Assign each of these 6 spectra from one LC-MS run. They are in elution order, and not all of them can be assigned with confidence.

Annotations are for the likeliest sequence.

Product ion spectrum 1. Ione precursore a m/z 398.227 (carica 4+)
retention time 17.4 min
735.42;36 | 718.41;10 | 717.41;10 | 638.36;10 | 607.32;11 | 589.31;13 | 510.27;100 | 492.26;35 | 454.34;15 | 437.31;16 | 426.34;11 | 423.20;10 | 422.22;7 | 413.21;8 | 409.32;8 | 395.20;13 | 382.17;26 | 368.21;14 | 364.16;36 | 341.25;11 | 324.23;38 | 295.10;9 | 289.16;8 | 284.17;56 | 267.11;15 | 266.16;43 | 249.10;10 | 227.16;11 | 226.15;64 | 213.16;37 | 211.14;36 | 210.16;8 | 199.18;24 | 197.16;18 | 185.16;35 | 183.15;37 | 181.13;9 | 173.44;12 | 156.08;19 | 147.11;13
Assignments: 147.11 [y1], 422.22 [y10³⁺], 199.18 [a2]
Likeliest peptide: LIVHENVRPDNRK [35%] / KLIVHENVRPDNR [25%]

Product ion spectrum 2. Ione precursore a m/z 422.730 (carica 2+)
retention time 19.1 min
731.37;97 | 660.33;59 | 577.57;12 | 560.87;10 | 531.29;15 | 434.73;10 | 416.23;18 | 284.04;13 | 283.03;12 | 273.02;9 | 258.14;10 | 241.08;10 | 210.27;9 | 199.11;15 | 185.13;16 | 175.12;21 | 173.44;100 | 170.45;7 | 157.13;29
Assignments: 175.12 [y1], 531.29 [y4], 660.33 [y5], 731.37 [y6], 185.13 [b2], 157.13 [a2]
Likeliest peptide: IAEENIR [85%]

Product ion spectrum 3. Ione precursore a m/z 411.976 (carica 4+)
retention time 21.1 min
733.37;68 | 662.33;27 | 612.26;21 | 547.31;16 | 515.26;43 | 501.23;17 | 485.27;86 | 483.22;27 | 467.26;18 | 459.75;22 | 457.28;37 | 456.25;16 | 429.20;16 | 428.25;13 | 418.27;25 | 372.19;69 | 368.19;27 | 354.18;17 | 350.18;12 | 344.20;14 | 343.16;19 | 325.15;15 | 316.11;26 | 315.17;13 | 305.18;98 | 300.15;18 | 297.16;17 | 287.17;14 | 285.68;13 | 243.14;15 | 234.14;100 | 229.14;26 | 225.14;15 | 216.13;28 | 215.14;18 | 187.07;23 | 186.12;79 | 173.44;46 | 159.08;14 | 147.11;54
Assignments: 147.11 [y1], 234.14 [y2], 305.18 [y3], 418.27 [y4], 547.31 [y5], 662.33 [y6], 733.37 [y7], 459.75 [y9²⁺], 186.12 [b2], 372.19 [b4], 485.27 [b5], 216.13 [y2-H2O], 287.17 [y3-H2O], 515.26 [y10-H2O²⁺], 225.14 [b3-H2O], 354.18 [b4-H2O], 467.26 [b5-H2O], 457.28 [a5], 159.08 [AS internal], 187.07 [GE internal], 215.14 [EI-CO internal], 243.14 [EI internal], 297.16 [KGE-H2O internal], 300.15 [GEI internal], 315.17 [KGE internal], 316.11 [ADE internal], 428.25 [KGEI internal], 429.20 [ADEI internal]
Likeliest peptide: GKGEILEGKADEIASK [99%]

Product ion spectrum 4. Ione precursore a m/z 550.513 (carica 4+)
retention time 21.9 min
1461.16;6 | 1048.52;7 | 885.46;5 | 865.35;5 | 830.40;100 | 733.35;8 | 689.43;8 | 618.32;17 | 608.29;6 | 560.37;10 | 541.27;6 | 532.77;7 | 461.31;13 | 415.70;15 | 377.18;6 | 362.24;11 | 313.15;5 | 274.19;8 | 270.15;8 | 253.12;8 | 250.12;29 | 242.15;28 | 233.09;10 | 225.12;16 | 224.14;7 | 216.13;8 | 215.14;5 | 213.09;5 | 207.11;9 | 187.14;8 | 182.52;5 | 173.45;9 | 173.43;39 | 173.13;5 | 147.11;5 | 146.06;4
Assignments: 147.11 [y1], 362.24 [y3], 461.31 [y4], 560.37 [y5], 689.43 [y6], 1048.52 [y9], 608.29 [y16³⁺], 377.18 [b3], 250.12 [a2]
Likeliest peptide: NYVSDKEDSLDDEEVVSKK [90%]

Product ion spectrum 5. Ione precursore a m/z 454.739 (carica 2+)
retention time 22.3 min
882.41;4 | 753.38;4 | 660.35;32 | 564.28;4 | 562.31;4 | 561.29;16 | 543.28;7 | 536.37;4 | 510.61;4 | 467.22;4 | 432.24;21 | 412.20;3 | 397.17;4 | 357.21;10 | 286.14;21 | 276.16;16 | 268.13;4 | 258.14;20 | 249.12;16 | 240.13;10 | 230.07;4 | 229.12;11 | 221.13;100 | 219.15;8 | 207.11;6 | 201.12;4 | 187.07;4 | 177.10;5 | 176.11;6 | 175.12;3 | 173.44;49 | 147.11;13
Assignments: 147.11 [y1], 276.16 [y2], 432.24 [y4], 561.29 [y5], 660.35 [y6], 249.12 [b2], 258.14 [y2-H2O], 357.21 [y3-H2O], 543.28 [y5-H2O], 221.13 [a2], 187.07 [EG internal], 201.12 [VE-CO internal], 229.12 [VE internal], 286.14 [VEG internal]
Likeliest peptide: TFVEGVEK [90%]

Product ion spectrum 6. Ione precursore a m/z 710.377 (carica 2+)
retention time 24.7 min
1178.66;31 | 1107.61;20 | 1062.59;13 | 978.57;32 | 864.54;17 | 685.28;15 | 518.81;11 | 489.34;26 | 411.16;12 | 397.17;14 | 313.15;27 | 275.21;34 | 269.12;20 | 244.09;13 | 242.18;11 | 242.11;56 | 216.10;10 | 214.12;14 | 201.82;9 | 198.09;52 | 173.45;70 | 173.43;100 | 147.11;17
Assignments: no ion series assigned
Likeliest peptide: no peptide assigned

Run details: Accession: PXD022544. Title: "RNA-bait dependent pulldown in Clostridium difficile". The sample under study is from Clostridioides difficile 630. Bait RNAs coupled to adaptor-biotin streptavidin Dynabeads M-270; lysate applied, washed, eluted with LDS sample buffer; LC-MS/MS on Orbitrap Fusion. Recorded for this sample: strain: 630; material: cell lysate; extract: RNA-bait pull-down eluate (streptavidin beads). Peptides were generated by digestion with trypsin. Tandem mass spectra were obtained on Orbitrap Fusion by means of HCD fragmentation.